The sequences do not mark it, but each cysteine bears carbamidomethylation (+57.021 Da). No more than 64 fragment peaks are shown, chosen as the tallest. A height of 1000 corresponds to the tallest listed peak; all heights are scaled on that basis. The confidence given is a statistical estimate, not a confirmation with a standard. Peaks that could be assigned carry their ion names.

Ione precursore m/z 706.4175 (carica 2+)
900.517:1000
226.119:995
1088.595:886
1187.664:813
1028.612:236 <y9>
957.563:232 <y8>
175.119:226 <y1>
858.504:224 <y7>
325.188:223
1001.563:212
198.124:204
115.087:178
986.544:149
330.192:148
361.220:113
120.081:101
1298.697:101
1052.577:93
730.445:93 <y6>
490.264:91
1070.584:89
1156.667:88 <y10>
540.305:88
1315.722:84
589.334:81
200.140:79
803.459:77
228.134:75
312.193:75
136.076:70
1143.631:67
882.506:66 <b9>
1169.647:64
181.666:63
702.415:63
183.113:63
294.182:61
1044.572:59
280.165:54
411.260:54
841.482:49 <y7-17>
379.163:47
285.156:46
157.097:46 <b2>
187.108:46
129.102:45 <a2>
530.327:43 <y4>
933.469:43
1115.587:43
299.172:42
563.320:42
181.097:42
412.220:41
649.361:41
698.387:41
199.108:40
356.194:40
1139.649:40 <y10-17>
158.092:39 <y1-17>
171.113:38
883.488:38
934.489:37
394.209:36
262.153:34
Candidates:
1. VGVQAVQTVELLR	99%
Elemental formula: C62H110N18O19 | Calculated mass: 1410.8195 Da | Explained intensity: 16% | Backbone bonds with an ion: 8 of 12 | Source protein: Probable restriction system protein Mrr (mrr, I6Y9K2) | Precursor neutral mass: 1410.820 Da | Order not fixed by the main ion series: V1-G2, T8-V9, E10-L12

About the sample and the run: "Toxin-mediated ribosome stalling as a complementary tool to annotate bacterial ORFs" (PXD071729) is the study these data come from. Material from Mycobacterium tuberculosis H37Rv was analysed. Enzymatic digestion was performed using trypsin. MS instrument: Orbitrap Eclipse.